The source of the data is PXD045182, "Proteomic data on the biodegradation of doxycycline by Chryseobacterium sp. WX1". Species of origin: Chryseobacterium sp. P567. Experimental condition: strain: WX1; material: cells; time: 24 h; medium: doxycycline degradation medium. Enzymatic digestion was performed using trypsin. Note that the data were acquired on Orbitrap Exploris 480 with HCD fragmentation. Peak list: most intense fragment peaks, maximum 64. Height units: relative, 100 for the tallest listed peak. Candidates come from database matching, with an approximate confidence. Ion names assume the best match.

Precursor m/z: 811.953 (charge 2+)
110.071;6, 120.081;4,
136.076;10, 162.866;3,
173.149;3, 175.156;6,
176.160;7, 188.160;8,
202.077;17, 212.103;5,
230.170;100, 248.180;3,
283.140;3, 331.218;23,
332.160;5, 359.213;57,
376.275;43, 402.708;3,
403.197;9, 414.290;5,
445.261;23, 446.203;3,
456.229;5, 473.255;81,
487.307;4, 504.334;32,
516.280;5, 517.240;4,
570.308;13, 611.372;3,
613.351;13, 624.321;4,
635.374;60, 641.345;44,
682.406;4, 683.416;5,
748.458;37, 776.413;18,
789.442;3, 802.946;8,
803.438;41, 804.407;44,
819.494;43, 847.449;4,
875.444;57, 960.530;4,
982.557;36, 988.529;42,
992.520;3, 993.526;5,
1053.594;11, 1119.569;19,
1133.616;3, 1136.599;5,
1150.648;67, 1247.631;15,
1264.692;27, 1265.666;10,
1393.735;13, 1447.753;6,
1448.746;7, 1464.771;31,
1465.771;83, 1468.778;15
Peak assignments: 376.275 (y1 +K(tmt)); 504.334 (y2 +Q); 635.374 (y3 +M); 748.458 (y4 +I); 819.494 (y5 +A); 982.557 (y6 +Y); 1053.594 (y7 +A); 1150.648 (y8 +P); 1264.692 (y9 +N); 359.213 (b1 +(tmt)-E); 473.255 (b2 +N); 570.308 (b3 +P); 641.345 (b4 +A); 804.407 (b5 +Y); 875.444 (b6 +A); 988.529 (b7 +I); 1119.569 (b8 +M); 1247.631 (b9 +Q); 487.307 (y2-NH3); 1133.616 (y8-NH3); 456.229 (b2-NH3); 624.321 (b4-NH3); 331.218 (a1); 445.261 (a2); 613.351 (a4); 776.413 (a5); 847.449 (a6); 960.530 (a7); 802.946 (prec-H2O(2+)); 803.438 (prec-NH3(2+)); 212.103 (int NP); 283.140 (int NPA); 332.160 (int PAY); 403.197 (int PAYA); 446.203 (int NPAY); 516.280 (int PAYAI); 136.076 (imm Y); 230.170 (tag ion)
Call: (tmt)-ENPAYAIMQK(tmt)
Chance of being right: 0.99
Mods: a TMT 6/10/11-plex tag on the N-terminus and a TMT 6/10/11-plex tag on K10 | Elemental formula: C67[13C]8H121N15[15N]2O20S | Calculated mass: 1621.8904 Da | Measured neutral mass: 1621.891 Da | Order not shown by the fragments: none